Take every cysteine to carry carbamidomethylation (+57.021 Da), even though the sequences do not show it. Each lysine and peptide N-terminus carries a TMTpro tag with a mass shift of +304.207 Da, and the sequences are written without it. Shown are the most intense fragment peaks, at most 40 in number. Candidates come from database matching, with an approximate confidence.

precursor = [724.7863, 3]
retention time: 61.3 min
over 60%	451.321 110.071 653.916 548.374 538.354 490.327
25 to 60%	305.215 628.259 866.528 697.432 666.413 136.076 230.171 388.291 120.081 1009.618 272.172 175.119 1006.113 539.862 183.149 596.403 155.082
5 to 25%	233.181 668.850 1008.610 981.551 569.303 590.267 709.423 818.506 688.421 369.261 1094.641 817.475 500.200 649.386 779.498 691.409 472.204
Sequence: KIEVLDSLQSK
Confidence: 99%
Mods: only the fixed ones | Elemental formula: C79[13C]21H173N17[15N]6O28 | Calculated monoisotopic mass: 2171.3347 Da | Error: +1.1 ppm | Intensity explained: 49% | Bonds covered: 9 of 10 | Organism: Homo sapiens
Assigned peaks:
305.215  cleaved tag
369.261  b1 2+
451.321  y1
490.327  b3 2+
538.354  y2
539.862  b4 2+
596.403  b5 2+
649.386  y3-NH3
653.916  b6 2+
666.413  y3
688.421  b7-H2O 2+
697.432  b7 2+
709.423  y10-H2O 2+
779.498  y4
866.528  y5
981.551  y6
1094.641  y7

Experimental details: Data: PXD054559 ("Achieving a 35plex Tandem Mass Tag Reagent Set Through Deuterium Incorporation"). Source organism: Homo sapiens. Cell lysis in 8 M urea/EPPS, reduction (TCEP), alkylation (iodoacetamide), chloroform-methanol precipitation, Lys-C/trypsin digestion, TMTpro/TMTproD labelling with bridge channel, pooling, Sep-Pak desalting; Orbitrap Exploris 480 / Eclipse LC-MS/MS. Sample details: material: cells. Proteins were cut into peptides with trypsin. Spectra were acquired by HCD fragmentation.